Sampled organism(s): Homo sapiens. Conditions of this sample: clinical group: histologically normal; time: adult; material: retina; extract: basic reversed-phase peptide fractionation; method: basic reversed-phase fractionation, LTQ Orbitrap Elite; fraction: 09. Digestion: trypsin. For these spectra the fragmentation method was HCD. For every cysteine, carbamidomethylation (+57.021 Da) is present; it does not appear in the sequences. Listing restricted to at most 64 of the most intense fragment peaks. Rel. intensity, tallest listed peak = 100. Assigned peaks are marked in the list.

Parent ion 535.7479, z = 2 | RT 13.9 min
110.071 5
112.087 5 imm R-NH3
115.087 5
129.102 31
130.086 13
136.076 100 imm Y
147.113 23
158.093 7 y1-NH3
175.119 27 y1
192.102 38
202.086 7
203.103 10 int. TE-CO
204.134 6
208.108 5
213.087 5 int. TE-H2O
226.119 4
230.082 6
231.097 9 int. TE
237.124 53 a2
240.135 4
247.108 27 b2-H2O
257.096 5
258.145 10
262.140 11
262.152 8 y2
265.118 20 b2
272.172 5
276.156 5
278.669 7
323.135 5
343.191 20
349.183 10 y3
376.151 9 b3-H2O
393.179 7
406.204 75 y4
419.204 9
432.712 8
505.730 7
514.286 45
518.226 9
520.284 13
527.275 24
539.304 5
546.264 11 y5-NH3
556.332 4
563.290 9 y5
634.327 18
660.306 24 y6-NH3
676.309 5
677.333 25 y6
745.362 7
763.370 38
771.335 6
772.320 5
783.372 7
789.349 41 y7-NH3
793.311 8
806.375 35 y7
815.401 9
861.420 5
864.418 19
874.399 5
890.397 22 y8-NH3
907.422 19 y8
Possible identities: {"YTENR(cit)GSSR": 0.95}
Formula: C42H67N15O18; Monoisotopic mass: 1069.4789 Da; Matched intensity: 54%; Backbone bonds with an ion: 8 of 8; Source protein: ATP-dependent RNA helicase DDX42 (DDX42, Q86XP3); Organism: Homo sapiens; Residues the ladder does not order: none